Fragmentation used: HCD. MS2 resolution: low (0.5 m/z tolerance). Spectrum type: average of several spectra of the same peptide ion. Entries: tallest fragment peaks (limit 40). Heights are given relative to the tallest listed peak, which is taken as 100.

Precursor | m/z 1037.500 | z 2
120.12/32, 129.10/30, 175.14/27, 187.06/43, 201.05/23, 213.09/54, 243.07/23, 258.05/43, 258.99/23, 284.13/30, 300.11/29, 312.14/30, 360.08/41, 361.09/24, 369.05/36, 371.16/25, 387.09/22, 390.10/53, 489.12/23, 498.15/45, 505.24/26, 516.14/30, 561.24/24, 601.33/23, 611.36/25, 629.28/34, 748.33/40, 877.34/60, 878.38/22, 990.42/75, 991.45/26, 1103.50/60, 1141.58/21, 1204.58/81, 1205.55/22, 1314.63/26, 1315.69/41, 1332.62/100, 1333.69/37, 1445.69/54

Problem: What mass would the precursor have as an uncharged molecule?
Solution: (m/z − 1.00728) × 2 = 2072.985 Da.

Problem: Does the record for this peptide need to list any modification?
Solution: Nope.

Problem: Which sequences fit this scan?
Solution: EEAGELIQTLLENEDQSR - high, 99%

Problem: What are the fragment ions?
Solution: 1332.62 -> y11+, 1204.58 -> y10+, 990.42 -> y8+, 1103.50 -> y9+, 877.34 -> y7+, 1445.69 -> y12+, 390.10 -> y3+, 498.15 -> b5-H2O+, 748.33 -> y6+, 1333.69 -> y11+ isotope, 369.05 -> b4-H2O+, 629.28 -> b6+, 516.14 -> b5+, 312.14 -> b3-H2O+, 175.14 -> y1+, 505.24 -> y4+, 991.45 -> y8+ isotope, 1314.63 -> y11-H2O+, 611.36 -> b6-H2O+, 601.33 -> a6+, 878.38 -> y7+ isotope, 1205.55 -> y10+ isotope, 387.09 -> b4+

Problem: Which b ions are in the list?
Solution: b4, b5 and b6.